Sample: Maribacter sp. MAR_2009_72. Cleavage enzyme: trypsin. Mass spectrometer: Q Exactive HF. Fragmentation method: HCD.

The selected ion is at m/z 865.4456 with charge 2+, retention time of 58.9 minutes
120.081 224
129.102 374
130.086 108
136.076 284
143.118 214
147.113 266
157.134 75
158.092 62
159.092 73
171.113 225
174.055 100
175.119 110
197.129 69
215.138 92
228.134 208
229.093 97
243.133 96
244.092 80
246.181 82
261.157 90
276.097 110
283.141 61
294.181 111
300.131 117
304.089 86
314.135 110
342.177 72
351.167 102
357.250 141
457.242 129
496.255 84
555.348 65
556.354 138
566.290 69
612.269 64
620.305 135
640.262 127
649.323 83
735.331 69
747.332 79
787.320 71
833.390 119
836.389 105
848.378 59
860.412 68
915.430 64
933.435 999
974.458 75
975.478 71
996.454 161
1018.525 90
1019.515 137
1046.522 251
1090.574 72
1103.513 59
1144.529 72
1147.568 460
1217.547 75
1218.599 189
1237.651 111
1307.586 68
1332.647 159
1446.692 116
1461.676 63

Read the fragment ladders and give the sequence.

The precursor m/z of 865.4456 at charge 2+ translates to a neutral mass of 1728.877 Da.

y series, read from the C-terminus, beginning at water plus a proton (19.018):
y1 147.113: +128.095 = K
y2 294.181: +147.068 = F
y3 457.242: +163.061 = Y
y4 620.305: +163.063 = Y
y5 735.331: +115.026 = D
y6 836.389: +101.058 = T
y7 933.435: +97.046 = P
y8 1046.522: +113.087 = L/I
y9 1147.568: +101.046 = T
y10 1218.599: +71.031 = A
y11 1332.647: +114.048 = N
y12 1446.692: +114.045 = N
Going from the last y ion to the whole peptide (MH+): 283.19 = unidentified residues

Sequence with mass gaps: <283.19>NNATLPTDYYFK. I and L are not distinguished.

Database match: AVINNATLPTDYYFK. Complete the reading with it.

283.19 Da is AVI, whose residues add up to 283.190.
Calculated mass 1728.872 Da; observed 1728.877 Da.

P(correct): 99%
Annotated peaks:
- imm(F), 120.081
- y1-H2O, 129.102
- y1-NH3, 130.086
- imm(Y), 136.076
- a2, 143.118
- y1, 147.113
- b2, 171.113
- int. TL-H2O, 197.129
- int. TL, 215.138
- int. IN, 228.134
- int. NN, 229.093
- y2, 294.181
- int. NNA, 300.131
- int. PTD, 314.135
- int. INN, 342.177
- y3, 457.242
- b6-NH3, 566.290
- y4, 620.305
- int. PTDYY, 640.262
- y5, 735.331
- y6, 836.389
- y7-H2O, 915.430
- y7, 933.435
- y8, 1046.522
- y9, 1147.568
- y10, 1218.599
- y11, 1332.647
- y12, 1446.692